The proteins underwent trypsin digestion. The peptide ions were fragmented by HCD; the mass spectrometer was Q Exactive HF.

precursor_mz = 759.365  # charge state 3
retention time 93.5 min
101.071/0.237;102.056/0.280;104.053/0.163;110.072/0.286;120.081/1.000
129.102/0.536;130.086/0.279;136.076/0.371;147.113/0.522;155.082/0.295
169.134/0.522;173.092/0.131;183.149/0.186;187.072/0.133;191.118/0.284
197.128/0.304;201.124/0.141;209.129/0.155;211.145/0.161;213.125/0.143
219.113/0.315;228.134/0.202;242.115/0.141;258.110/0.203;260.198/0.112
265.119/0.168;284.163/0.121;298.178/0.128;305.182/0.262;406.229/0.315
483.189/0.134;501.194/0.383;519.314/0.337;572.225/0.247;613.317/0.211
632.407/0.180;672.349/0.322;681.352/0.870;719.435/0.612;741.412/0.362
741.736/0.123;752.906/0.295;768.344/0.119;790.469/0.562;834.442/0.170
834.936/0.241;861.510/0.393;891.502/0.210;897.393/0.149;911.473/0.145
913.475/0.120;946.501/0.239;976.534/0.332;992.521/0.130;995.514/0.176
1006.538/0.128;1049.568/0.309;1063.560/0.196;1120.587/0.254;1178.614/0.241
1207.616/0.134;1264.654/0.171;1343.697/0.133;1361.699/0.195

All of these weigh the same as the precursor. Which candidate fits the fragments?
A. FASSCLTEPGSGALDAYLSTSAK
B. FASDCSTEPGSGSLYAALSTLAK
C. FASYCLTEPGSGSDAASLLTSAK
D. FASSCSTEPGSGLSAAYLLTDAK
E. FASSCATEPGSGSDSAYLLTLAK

(C)

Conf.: 0.99
Annotation:
* 147.11 = y1
* 305.18 = y3
* 406.23 = y4
* 519.31 = y5
* 632.41 = y6
* 719.44 = y7
* 790.47 = y8
* 861.51 = y9
* 976.53 = y10
* 1063.56 = y11
* 1120.59 = y12
* 1207.62 = y13
* 1264.65 = y14
* 1361.70 = y15
* 681.35 = y15++
* 219.11 = b2
* 572.23 = b5
* 129.10 = y1-H2O
* 130.09 = y1-NH3
* 201.12 = y2-NH3
* 1343.70 = y15-H2O
* 672.35 = y15-H2O++
* 768.34 = b7-H2O
* 897.39 = b8-H2O
* 191.12 = a2
* 155.08 = internal-PG
* 187.07 = internal-DA
* 242.12 = internal-PGS
* 258.11 = internal-DAA
* 501.19 = internal-PGSGSD
* 102.06 = imm E
* 120.08 = imm F
* 136.08 = imm Y